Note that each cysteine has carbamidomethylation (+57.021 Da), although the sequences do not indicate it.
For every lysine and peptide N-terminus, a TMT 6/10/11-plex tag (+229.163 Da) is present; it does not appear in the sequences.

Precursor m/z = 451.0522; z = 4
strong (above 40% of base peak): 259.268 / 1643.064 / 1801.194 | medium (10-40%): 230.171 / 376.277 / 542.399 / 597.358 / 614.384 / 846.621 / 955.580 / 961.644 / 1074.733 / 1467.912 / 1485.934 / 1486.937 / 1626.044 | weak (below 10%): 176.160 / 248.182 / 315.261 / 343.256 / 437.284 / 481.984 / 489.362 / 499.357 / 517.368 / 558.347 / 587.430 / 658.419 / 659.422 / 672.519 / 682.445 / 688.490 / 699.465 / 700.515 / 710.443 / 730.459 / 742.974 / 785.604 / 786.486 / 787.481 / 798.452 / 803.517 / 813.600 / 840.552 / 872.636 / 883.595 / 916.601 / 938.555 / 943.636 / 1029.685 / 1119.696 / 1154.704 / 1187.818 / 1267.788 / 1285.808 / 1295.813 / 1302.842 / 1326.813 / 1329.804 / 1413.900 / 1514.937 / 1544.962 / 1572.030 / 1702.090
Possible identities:
#1 IRDIIDKLK (very strong)
Chemical formula: C74[13C]12H152N17[15N]3O20 | Calculated monoisotopic mass: 1800.1805 Da | Precursor error: -0.5 ppm | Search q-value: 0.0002 | Protein: Small ribosomal subunit protein uS13 (rpsM, P20282) | Protein positions: 56-64 | Precursor neutral mass: 1800.180 Da
Assigned peaks:
1801.194	prec
955.580	b6
961.644	y4
614.384	b3
597.358	b3-NH3
846.621	y3
230.171	intact tag
1074.733	y5
376.277	y1
1187.818	y6
489.362	y2
710.443	b4-NH3
499.357	b2
343.256	b1
315.261	a1
699.465	internal-IIDK
1302.842	y7
1285.808	y7-NH3
840.552	b5
938.555	b6-NH3
943.636	y4-H2O
1295.813	b7-NH3

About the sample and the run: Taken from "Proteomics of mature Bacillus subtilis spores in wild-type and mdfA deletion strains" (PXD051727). The sample originates from Bacillus subtilis PY79. For digestion, trypsin was used. The spectra were recorded on Orbitrap Fusion.